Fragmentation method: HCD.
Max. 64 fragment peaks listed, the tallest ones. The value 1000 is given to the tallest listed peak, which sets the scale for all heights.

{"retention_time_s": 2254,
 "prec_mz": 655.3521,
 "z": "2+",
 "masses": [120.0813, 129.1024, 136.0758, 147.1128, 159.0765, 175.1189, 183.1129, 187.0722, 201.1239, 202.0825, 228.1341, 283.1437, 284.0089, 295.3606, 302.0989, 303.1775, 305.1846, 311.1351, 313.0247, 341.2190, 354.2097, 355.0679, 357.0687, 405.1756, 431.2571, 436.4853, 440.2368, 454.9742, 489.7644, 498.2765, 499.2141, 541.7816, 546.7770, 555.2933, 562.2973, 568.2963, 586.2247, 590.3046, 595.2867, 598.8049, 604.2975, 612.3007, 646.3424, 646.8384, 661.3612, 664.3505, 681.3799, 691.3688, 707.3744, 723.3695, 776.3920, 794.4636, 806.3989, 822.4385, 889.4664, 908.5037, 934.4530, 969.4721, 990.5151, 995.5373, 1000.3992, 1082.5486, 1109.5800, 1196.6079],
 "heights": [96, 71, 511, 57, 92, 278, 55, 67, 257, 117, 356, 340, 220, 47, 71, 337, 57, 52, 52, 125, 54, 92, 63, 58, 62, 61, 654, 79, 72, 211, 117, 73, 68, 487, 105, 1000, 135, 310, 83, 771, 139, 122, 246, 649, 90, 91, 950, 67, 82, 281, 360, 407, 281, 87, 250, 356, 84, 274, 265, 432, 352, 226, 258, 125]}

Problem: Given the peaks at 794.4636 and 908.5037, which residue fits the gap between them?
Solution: The spacing of 114.0401 matches asparagine (N), whose residue mass is 114.0429.

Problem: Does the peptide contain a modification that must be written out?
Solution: Negative.

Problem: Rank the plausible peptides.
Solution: {"ISNSNLIQHQR": 0.99}

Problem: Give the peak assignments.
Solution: y1 = 175.1189; b2-H2O = 183.1129; b2 = 201.1239; int(SN) = 202.0825; int(NL) = 228.1341; y2 = 303.1775; int(NLI) = 341.2190; y3 = 440.2368; y8-NH3++ = 489.7644; y8++ = 498.2765; b5-NH3 = 499.2141; y9-NH3++ = 546.7770; y9++ = 555.2933; y4 = 568.2963; y10++ = 598.8049; b6-NH3 = 612.3007; precursor-H2O++ = 646.3424; precursor-NH3++ = 646.8384; y5-NH3 = 664.3505; y5 = 681.3799; y6 = 794.4636; y7 = 908.5037; y8 = 995.5373; y9 = 1109.5800; y10 = 1196.6079

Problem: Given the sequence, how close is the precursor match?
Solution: The theoretical value, m/z 655.3522, yields a relative error of -0.2 ppm.